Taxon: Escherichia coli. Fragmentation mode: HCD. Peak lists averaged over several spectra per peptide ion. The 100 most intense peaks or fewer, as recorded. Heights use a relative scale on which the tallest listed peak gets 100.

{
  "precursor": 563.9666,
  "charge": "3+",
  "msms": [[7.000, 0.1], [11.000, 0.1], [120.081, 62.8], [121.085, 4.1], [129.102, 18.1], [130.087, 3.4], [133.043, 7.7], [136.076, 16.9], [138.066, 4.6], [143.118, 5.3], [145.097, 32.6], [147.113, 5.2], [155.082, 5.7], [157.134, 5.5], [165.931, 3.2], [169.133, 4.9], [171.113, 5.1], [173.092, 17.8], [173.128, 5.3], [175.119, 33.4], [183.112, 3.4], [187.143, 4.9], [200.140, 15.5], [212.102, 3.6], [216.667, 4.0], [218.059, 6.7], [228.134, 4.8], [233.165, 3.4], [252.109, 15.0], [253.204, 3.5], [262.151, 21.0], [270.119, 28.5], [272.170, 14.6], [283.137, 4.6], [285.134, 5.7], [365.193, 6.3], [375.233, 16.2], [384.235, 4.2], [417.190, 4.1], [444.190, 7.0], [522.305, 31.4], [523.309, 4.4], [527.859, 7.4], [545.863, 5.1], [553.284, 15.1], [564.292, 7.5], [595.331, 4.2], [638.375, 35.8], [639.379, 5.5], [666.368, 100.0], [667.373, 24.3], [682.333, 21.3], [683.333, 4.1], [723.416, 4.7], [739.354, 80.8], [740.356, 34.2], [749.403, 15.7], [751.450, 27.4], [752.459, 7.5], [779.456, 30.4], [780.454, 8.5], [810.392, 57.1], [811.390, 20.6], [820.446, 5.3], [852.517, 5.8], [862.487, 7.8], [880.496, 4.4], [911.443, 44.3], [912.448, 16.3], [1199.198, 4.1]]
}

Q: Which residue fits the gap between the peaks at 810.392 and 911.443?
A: The gap equals 101.051 and corresponds to threonine (T), which has a residue mass of 101.048.

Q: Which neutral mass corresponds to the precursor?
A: Applying (m/z − 1.00728) × 3 yields 1688.878 Da.

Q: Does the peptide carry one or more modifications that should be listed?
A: Yes, the peptide bears carbamidomethylation on C13.

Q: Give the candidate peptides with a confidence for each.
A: IGGRPGGAITAGC(cam)FLSR
Confidence: secure

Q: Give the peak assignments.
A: y1 = 175.119, y2 = 262.151, y3 = 375.233, y4 = 522.305, y5 = 682.333, y6 = 739.354, y7 = 810.392, y8 = 911.443, b2 = 171.113, b3 = 228.134, b4 = 384.235, b7 = 595.331, b8 = 666.368, b9 = 779.456, b10 = 880.496, b10-18 = 862.487, a2 = 143.118, a3 = 200.140, a8 = 638.375, a9 = 751.450, internal TA-28 = 145.097, internal PG = 155.082, internal TA = 173.092, internal PGG = 212.102, internal GC(cam) = 218.059, internal PGGA = 283.137, immonium F = 120.081, immonium C(cam) = 133.043, immonium F+i = 121.085, y4+i = 523.309, a8+i = 639.379, b8+i = 667.373, y5+i = 683.333, y6+i = 740.356, a9+i = 752.459, b9+i = 780.454, y7+i = 811.390, y8+i = 912.448